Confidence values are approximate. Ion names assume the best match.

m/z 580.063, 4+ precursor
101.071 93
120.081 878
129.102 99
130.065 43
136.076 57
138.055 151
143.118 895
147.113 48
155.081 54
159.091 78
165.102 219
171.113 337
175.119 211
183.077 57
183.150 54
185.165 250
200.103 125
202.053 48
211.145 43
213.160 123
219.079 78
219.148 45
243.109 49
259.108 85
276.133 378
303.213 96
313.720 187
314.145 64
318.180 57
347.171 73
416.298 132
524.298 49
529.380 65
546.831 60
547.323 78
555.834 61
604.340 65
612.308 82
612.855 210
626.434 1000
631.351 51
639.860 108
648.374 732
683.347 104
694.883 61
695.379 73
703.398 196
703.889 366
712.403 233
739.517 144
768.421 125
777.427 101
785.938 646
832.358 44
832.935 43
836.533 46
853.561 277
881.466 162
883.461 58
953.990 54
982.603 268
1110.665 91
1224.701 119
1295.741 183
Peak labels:
m/z 147.113: y1
m/z 612.308: y6
m/z 683.347: y7
m/z 883.461: y9
m/z 832.935: y15(2+)
m/z 881.466: y16(2+)
m/z 213.160: b2
m/z 129.102: y1-H2O
m/z 185.165: a2
m/z 101.071: imm(Q)
m/z 159.091: imm(W)
Peptide matches:
#1 LVAQGSPPLKEWQSLAGPHSSK (high, 90%)
Modified residues: none
Chemical formula: C104H165N29O31
Backbone bonds with an ion: 7 of 21
Organism: Mus musculus
Likely co-fragmented peptide: AVFQANQENLPILKR, 3+, precursor 581.00. Ions: b2 171.113, y1 175.119, y2 303.213, b3 318.180, y3 416.298, y4 529.380, y5 626.434, y6 739.517, y7 853.561, y8 982.603, y9 1110.665, y10 1224.701, y11 1295.741

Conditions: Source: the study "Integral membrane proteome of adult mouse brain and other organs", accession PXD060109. Sample: Mus musculus. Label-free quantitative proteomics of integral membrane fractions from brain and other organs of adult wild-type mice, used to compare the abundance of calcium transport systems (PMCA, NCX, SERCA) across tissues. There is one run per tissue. Recorded for this sample: genotype: wild type; material: kidney; extract: integral membrane fraction (carbonate-extracted); time: adult. The peptides come from proteins digested with trypsin.